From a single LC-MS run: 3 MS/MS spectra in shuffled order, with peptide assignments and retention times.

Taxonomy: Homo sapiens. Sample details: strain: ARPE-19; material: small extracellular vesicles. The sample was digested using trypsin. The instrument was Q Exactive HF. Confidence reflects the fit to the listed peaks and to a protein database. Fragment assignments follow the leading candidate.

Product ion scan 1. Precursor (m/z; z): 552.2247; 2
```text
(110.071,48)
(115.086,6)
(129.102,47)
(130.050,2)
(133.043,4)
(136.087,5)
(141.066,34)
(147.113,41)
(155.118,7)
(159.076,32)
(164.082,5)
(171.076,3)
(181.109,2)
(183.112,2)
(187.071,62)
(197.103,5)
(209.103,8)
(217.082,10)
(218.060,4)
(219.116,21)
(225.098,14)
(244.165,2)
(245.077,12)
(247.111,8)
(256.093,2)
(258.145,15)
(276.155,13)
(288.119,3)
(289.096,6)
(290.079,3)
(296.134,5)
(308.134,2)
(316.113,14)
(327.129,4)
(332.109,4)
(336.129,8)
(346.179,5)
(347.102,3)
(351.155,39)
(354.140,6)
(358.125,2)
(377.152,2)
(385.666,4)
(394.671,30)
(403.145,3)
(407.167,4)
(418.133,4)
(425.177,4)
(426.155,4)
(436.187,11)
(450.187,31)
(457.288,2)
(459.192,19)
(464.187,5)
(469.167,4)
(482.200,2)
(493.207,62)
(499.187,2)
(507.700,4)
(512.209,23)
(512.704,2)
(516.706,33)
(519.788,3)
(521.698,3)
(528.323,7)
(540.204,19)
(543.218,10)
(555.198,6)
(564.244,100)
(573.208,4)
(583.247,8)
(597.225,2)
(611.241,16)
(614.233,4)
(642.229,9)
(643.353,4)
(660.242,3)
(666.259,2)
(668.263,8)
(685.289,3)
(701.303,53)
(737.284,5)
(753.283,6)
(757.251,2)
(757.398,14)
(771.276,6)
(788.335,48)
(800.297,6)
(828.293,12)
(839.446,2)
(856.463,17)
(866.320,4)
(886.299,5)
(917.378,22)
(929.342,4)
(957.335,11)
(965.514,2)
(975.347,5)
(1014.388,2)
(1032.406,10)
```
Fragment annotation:
- imm. H, 110.071
- y1-H2O, 129.102
- imm. C(cam), 133.043
- y1, 147.113
- a2, 159.076
- internal HA-CO, 181.109
- b2, 187.071
- internal SH-CO, 197.103
- internal HA, 209.103
- internal ES, 217.082
- internal GC(+57.02), 218.060
- internal SH, 225.098
- internal DE, 245.077
- y2-H2O, 258.145
- y2, 276.155
- a3, 288.119
- internal AGC(+57.02), 289.096
- internal C(+57.02)E, 290.079
- internal SHA, 296.134
- b3, 316.113
- internal DES, 332.109
- internal ESH-H2O, 336.129
- internal GC(+57.02)E, 347.102
- y6 2+, 351.155
- internal ESH, 354.140
- y7-H2O 2+, 385.666
- y7 2+, 394.671
- b4, 403.145
- internal ESHA, 425.177
- internal HAGC(+57.02), 426.155
- y3, 436.187
- y8-H2O 2+, 450.187
- y8 2+, 459.192
- internal DESH, 469.167
- y4, 493.207
- y9-H2O 2+, 507.700
- a5, 512.209
- y9 2+, 516.706
- b5, 540.204
- p-H2O 2+, 543.218
- y5, 564.244
- a6, 583.247
- b6, 611.241
- b7, 668.263
- y6, 701.303
- y7, 788.335
- a8, 800.297
- b8, 828.293
- y8, 917.378
- a9, 929.342
- b9, 957.335
- y9-H2O, 1014.388
- y9, 1032.406
Interpretation: ADESHAGC(+57.02)EK
Confidence: almost certain
Retention time: 16.8 min

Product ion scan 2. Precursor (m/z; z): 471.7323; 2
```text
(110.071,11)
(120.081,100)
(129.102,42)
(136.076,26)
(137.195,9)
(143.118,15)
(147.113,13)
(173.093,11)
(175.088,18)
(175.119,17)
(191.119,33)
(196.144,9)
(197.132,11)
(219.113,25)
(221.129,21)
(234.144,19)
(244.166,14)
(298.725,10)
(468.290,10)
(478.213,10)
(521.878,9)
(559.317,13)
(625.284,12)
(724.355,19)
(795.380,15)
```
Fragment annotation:
- imm. F, 120.081
- y1-H2O, 129.102
- y1, 147.113
- a2, 191.119
- b2, 219.113
- y2, 234.144
- y4, 478.213
- y5, 625.284
- y6, 724.355
- y7, 795.380
Interpretation: FAVFDESK
Confidence: almost certain
Retention time: 38.3 min

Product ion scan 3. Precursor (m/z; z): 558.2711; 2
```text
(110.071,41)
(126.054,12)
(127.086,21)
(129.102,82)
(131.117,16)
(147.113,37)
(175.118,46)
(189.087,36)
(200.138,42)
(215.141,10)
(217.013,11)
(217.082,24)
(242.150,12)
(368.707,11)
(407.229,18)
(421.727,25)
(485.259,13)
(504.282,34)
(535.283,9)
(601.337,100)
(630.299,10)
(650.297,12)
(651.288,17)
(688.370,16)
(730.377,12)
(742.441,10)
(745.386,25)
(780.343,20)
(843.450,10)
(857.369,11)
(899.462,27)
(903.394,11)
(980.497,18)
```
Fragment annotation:
- y1-H2O, 129.102
- y1, 147.113
- a2, 189.087
- b2, 217.082
- y3, 407.229
- y8 2+, 421.727
- y4, 504.282
- y5, 601.337
- y6, 688.370
- y7, 745.386
- y9, 899.462
Interpretation: SEGPGSPPPYK
Confidence: almost certain
Retention time: 20.9 min